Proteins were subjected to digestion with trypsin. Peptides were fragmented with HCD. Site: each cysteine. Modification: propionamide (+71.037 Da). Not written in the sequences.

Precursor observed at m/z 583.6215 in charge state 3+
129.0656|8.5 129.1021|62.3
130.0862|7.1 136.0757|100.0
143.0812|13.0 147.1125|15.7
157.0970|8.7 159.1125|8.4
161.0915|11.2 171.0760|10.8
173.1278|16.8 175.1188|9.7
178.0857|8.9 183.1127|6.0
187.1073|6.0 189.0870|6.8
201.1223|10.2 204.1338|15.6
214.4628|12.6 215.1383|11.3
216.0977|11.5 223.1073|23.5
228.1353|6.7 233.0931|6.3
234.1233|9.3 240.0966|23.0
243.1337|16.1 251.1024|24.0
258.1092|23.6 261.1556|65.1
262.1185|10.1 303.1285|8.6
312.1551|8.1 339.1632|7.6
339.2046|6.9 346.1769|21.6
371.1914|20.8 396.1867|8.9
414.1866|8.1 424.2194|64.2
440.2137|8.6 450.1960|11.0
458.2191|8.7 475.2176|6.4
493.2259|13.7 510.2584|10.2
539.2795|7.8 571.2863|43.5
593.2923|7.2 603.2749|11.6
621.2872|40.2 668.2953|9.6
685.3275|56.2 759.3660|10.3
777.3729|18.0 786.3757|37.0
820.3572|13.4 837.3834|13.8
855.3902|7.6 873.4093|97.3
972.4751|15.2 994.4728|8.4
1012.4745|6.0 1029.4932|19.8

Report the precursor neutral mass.
Using (m/z − 1.00728) × 3, the mass is 1747.843 Da.

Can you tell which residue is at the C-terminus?
K (lysine).

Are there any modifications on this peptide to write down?
No, none to report.

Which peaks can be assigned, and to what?
y1 +K: 147.1125
y2 +G: 204.1338
y3 +G: 261.1556
y4 +Y: 424.2194
y5 +F: 571.2863
y6 +N: 685.3275
y7 +T: 786.3757
y8 +S: 873.4093
y9 +V: 972.4751
y10 +G: 1029.4932
b2 +YS: 251.1024
b4 +IE: 493.2259
b5 +Q: 621.2872
b7 +VG: 777.3729
y1-H2O: 129.1021
y1-NH3: 130.0862
y2-NH3: 187.1073
y8-H2O: 855.3902
y10-NH3: 1012.4745
b2-H2O: 233.0931
b3-H2O: 346.1769
b4-H2O: 475.2176
b5-H2O: 603.2749
b7-H2O: 759.3660
a2: 223.1073
a5: 593.2923
int VG: 157.0970
int ST-CO: 161.0915
int ST-H2O: 171.0760
int SI-CO: 173.1278
int SI-H2O: 183.1127
int ST: 189.0870
int SI: 201.1223
int IE-CO: 215.1383
int TN: 216.0977
int QV: 228.1353
int NF-CO: 234.1233
int EQ-H2O: 240.0966
int IE: 243.1337
int EQ: 258.1092
int NF: 262.1185
int STN: 303.1285
int IEQ: 371.1914
int STNF: 450.1960
Y immonium: 136.0757

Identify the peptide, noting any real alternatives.
YSIEQVGVSTNFYGGK - secure, 99%

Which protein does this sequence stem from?
Photosystem II CP47 reaction center protein (psbB, G9FIA1, Phaeocystis antarctica), residues 390 to 405; it is shared, with other genes numbering 2.

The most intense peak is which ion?
m/z 136.0757 corresponds to Y immonium, i.e. the immonium ion of tyrosine.

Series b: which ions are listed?
b2, b4, b5 and b7.

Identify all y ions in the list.
y1, y2, y3, y4, y5, y6, y7, y8, y9 and y10.